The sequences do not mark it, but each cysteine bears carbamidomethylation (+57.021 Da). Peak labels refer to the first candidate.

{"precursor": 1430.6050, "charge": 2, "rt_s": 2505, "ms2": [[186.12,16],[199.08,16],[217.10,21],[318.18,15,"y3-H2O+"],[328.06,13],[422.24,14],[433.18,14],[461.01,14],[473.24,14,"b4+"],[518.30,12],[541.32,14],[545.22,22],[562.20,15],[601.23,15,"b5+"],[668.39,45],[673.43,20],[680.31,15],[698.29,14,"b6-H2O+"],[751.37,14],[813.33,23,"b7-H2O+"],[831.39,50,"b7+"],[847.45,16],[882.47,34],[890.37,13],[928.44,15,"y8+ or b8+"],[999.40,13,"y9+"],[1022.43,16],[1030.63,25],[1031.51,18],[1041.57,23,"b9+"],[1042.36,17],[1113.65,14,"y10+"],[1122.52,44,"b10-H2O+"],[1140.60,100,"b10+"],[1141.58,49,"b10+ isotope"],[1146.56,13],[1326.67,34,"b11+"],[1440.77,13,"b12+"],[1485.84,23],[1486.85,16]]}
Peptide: EEDVKDDPLVWNCFNANDFSESET [0.90]
Formula: C122H174N30O48S
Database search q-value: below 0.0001
Protein match: Uncharacterized protein (Nmar_1445, A9A3S9)
Residues: 169-192
Protein's organism: Nitrosopumilus maritimus
Neutral mass: 2859.195 Da
Order not fixed by the main ion series: E1-V4, P8-L9, C13-F14, A16-T24

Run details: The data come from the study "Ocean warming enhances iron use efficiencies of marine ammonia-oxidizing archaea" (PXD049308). Organism: Nitrosopumilus maritimus SCM1. The peptides come from proteins digested with trypsin. For these measurements the instrument was Orbitrap Fusion. Low-resolution MS/MS; allow 0.5 m/z on fragment masses.